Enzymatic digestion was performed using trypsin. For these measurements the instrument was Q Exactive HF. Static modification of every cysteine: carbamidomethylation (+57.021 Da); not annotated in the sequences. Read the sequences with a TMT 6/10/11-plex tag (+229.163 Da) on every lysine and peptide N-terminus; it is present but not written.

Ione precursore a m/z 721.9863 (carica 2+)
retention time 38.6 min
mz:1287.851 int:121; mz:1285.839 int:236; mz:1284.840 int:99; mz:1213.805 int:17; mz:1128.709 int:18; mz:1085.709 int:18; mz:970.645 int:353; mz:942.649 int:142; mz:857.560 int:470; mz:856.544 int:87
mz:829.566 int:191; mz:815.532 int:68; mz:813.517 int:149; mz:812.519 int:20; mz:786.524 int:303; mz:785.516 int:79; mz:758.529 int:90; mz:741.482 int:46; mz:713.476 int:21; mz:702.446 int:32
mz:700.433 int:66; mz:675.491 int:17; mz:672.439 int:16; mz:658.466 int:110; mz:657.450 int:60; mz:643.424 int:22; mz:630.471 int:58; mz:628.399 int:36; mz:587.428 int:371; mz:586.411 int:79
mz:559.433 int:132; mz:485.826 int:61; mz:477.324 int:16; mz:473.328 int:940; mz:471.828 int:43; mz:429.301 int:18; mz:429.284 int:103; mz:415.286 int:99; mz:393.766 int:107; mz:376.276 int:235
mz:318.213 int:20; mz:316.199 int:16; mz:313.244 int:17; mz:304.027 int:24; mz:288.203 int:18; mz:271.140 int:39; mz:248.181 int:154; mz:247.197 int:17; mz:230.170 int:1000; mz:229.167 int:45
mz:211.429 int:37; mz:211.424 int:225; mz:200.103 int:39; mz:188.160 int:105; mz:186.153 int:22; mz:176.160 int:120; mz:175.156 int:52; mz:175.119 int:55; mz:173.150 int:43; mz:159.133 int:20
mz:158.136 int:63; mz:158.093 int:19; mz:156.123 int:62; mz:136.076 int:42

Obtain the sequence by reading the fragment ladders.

The precursor, m/z 721.9863 with charge state 2+, has neutral mass 1441.958 Da.

Beginning at water plus a proton (19.018), read the y ions from the C-terminus:
y1 376.276: +357.258 = K(+229.16)
y2 473.328: +97.052 = P
y3 586.411: +113.083 = L/I
y4 657.450: +71.039 = A
y5 785.516: +128.066 = Q
y6 856.544: +71.028 = A
Last y -> MH+ (whole peptide): 586.42 = K(+229.16) with the terminal +229.16

b fragments, read from the N-terminus, starting with one proton (1.007):
b1 587.428: +586.421 = K(+229.16) with the terminal +229.16
b2 658.466: +71.038 = A
b3 786.524: +128.058 = Q
b4 857.560: +71.036 = A
b5 970.645: +113.085 = L/I
What is left from the last b ion to MH+ less water: 454.31 = a mass that would fit K(+229.16) + P

KAQALPK is the matched peptide, and its calculated mass is 1441.959 Da. These steps cannot tell L from I.

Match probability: 99%
Annotation: [(376.28, "y1"), (473.33, "y2"), (586.41, "y3"), (657.45, "y4"), (785.52, "y5"), (856.54, "y6"), (587.43, "b1"), (658.47, "b2"), (786.52, "b3"), (857.56, "b4"), (429.28, "b4++"), (970.65, "b5"), (485.83, "b5++"), (559.43, "a1"), (630.47, "a2"), (758.53, "a3"), (829.57, "a4"), (942.65, "a5"), (713.48, "prec-NH3++"), (200.10, "internal AQ"), (271.14, "internal AQA"), (230.17, "cleaved tag")]